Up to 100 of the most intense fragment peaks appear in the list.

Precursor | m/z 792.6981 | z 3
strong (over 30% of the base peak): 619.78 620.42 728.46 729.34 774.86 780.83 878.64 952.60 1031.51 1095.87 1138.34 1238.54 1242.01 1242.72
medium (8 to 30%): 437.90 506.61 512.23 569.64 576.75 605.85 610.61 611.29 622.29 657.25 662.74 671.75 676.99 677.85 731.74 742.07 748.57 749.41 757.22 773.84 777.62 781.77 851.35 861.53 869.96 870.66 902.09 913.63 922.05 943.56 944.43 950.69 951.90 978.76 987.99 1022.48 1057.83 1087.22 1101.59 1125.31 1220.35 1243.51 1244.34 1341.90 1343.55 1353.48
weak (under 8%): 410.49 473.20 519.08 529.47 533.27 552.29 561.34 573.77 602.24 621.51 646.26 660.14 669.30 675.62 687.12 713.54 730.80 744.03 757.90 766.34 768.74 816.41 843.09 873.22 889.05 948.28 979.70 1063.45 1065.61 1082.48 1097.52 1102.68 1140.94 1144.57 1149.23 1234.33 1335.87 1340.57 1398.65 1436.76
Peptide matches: {"ANESATTAEHLIDC(cam)NESGSTLR": 0.99}
Chemical formula: C94H154N30O40S | Calculated monoisotopic mass: 2375.0659 Da | Precursor mass error: +2.7 ppm | Intensity explained: 39% | Bond coverage: 14 of 21 | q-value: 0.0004 | Protein: 3-phosphoshikimate 1-carboxyvinyltransferase (aroA, A0A2T5IN57) | Precursor neutral mass: 2375.072 Da
Peak assignments: 1095.87 is y20++ | 1138.34 is y10+ | 952.60 is y17++ | 1031.51 is y19++ | 878.64 is b16++ | 1238.54 is b12+ | 620.42 is y6+ | 619.78 is b12++ | 757.22 is b14++ | 987.99 is y18++ | 902.09 is y16++ | 1125.31 is b11+ | 851.35 is y15++ | 1101.59 is b21++ | 1353.48 is b13+ | 657.25 is b7-H2O+ | 869.96 is b16-H2O++ | 506.61 is b10++ | 512.23 is y9++ | 621.51 is y6+ isotope | 533.27 is y5+ | 602.24 is y6-H2O+ | 473.20 is b5+

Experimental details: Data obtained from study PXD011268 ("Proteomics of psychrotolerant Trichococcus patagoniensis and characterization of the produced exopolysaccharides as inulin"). organism=Trichococcus patagoniensis. Sample conditions: strain: DSM 18806T; material: cells; treatment: growth at 30 °C; extract: French press lysate, in-gel tryptic digest; fraction: gel slice b. Proteolysis was carried out with trypsin. Fragmentation by CID; spectra measured on LTQ Orbitrap. Expect fragment mass errors of up to 0.5 m/z.